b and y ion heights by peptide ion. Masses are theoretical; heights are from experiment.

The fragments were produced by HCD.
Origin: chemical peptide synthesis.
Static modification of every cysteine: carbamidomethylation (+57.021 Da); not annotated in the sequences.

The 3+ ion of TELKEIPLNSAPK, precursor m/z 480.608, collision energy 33
[147.113,10%] "y1",
[231.098,54%] "b2",
[244.166,100%] "y2",
[301.163,1%] "b5++",
[315.203,13%] "y3",
[363.711,45%] "y7++",
[402.235,23%] "y4",
[406.232,6%] "b7++",
[472.277,9%] "b4",
[516.278,74%] "y5",
[548.822,5%] "y10++",
[601.319,45%] "b5",
[629.362,38%] "y6",
[714.403,47%] "b6",
[726.414,70%] "y7",
[811.456,6%] "b7",
[839.499,7%] "y8",
[924.540,2%] "b8",
[968.541,10%] "y9"

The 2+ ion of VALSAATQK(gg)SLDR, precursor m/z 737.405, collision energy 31
[171.113,52%] "b2",
[175.119,23%] "y1",
[284.197,20%] "b3",
[290.146,10%] "y2",
[371.229,13%] "b4",
[403.230,9%] "y3",
[430.733,3%] "y6++",
[442.266,8%] "b5",
[481.257,10%] "y7++",
[490.262,36%] "y4",
[513.303,7%] "b6",
[516.775,9%] "y8++",
[552.294,12%] "y9++",
[595.810,35%] "y10++",
[614.351,4%] "b7",
[652.352,37%] "y11++",
[687.870,17%] "y12++",
[732.400,39%] "y5",
[742.409,3%] "b8",
[860.458,37%] "y6",
[961.506,97%] "y7",
[984.547,5%] "b9",
[1032.543,100%] "y8",
[1103.580,64%] "y9",
[1190.612,85%] "y10",
[1303.696,22%] "y11"

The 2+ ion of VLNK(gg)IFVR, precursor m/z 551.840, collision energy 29
[175.119,30%] "y1",
[213.160,24%] "b2",
[274.187,11%] "y2",
[327.203,4%] "b3",
[388.742,7%] "y5++",
[421.256,30%] "y3",
[445.764,24%] "y6++",
[502.306,27%] "y7++",
[534.340,47%] "y4",
[569.341,7%] "b4",
[682.425,5%] "b5",
[776.478,27%] "y5",
[890.521,100%] "y6",
[1003.605,16%] "y7"

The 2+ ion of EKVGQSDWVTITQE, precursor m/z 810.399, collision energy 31
[148.060,58%] "y1",
[276.119,69%] "y2",
[357.213,16%] "b3",
[377.167,100%] "y3",
[490.251,12%] "y4",
[565.777,14%] "b10++",
[591.298,22%] "y5",
[736.873,12%] "b13++",
[744.352,27%] "b7",
[930.432,18%] "b8",
[1029.500,52%] "b9",
[1130.548,42%] "b10",
[1243.632,56%] "b11",
[1344.679,24%] "b12"

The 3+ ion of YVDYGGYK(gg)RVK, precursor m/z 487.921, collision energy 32
[147.113,14%] "y1",
[263.139,9%] "b2",
[378.166,4%] "b3",
[402.282,7%] "y3",
[404.245,8%] "y5++",
[432.756,17%] "y6++",
[461.267,45%] "y7++",
[542.799,68%] "y8++",
[600.312,100%] "y9++",
[644.420,10%] "y4",
[649.846,37%] "y10++",
[807.484,8%] "y5",
[864.505,11%] "y6",
[921.526,48%] "y7",
[1084.590,6%] "y8"

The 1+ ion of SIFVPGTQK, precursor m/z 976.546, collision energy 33
[147.113,3%] "y1",
[201.123,14%] "b2",
[275.171,4%] "y2",
[348.192,30%] "b3",
[376.219,5%] "y3",
[433.241,4%] "y4",
[447.260,3%] "b4",
[530.293,100%] "y5",
[629.362,8%] "y6",
[776.430,3%] "y7"

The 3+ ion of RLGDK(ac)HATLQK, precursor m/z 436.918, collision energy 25
[147.113,23%] "y1",
[275.171,3%] "y2",
[349.203,13%] "y6++",
[375.206,39%] "b6++",
[388.255,2%] "y3",
[410.725,27%] "b7++",
[434.256,100%] "y7++",
[442.241,68%] "b4",
[461.249,49%] "b8++",
[489.303,17%] "y4",
[517.791,27%] "b9++",
[560.340,39%] "y5",
[581.820,34%] "b10++",
[612.346,15%] "b5",
[697.399,10%] "y6",
[749.405,3%] "b6",
[1034.574,2%] "b9"

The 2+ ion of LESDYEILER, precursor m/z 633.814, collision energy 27
[175.119,5%] "y1",
[243.134,49%] "b2",
[304.162,6%] "y2",
[330.166,4%] "b3",
[411.721,2%] "y6++",
[417.246,12%] "y3",
[445.193,4%] "b4",
[530.330,13%] "y4",
[608.256,2%] "b5",
[659.372,17%] "y5",
[737.299,2%] "b6",
[822.436,18%] "y6",
[850.383,1%] "b7",
[937.463,12%] "y7",
[1024.495,100%] "y8",
[1153.537,13%] "y9"

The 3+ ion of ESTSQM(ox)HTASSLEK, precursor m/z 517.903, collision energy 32
[147.113,26%] "y1",
[217.082,6%] "b2",
[276.155,15%] "y2",
[389.239,4%] "y3",
[436.727,14%] "y8++",
[476.271,8%] "y4",
[510.245,38%] "y9++",
[563.304,24%] "y5",
[574.274,17%] "y10++",
[617.790,100%] "y11++",
[634.341,25%] "y6",
[668.314,37%] "y12++",
[711.830,11%] "y13++",
[735.388,27%] "y7",
[872.447,25%] "y8"

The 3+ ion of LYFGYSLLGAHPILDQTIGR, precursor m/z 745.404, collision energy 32
[175.119,3%] "y1",
[232.140,4%] "y2",
[277.155,43%] "b2",
[345.224,2%] "y3",
[446.272,3%] "y4",
[481.245,3%] "b4",
[506.793,6%] "y9++",
[574.331,25%] "y5",
[575.322,20%] "y10++",
[610.841,2%] "y11++",
[639.352,16%] "y12++",
[689.358,8%] "y6",
[695.894,18%] "y13++",
[752.436,12%] "y14++",
[795.952,29%] "y15++",
[802.442,11%] "y7",
[877.483,11%] "y16++",
[905.994,37%] "y17++",
[915.526,5%] "y8",
[979.528,48%] "y18++",
[1012.579,100%] "y9",
[1061.060,4%] "y19++",
[1149.637,22%] "y10",
[1220.675,6%] "y11",
[1277.696,28%] "y12",
[1390.780,10%] "y13",
[1503.864,2%] "y14"

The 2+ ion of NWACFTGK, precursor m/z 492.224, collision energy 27
[147.113,4%] "y1",
[204.134,6%] "y2",
[301.130,16%] "b2",
[305.182,9%] "y3",
[372.167,5%] "b3",
[435.202,5%] "y7++",
[452.250,10%] "y4",
[612.281,28%] "y5",
[683.318,100%] "y6",
[869.397,4%] "y7"

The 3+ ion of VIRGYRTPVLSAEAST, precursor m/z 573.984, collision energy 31
[120.066,26%] "y1",
[207.098,15%] "y2",
[369.261,1%] "b3",
[521.811,2%] "b9++",
[578.353,5%] "b10++",
[621.870,6%] "b11++",
[657.388,21%] "b12++",
[721.909,100%] "b13++",
[757.428,81%] "b14++",
[800.944,29%] "b15++"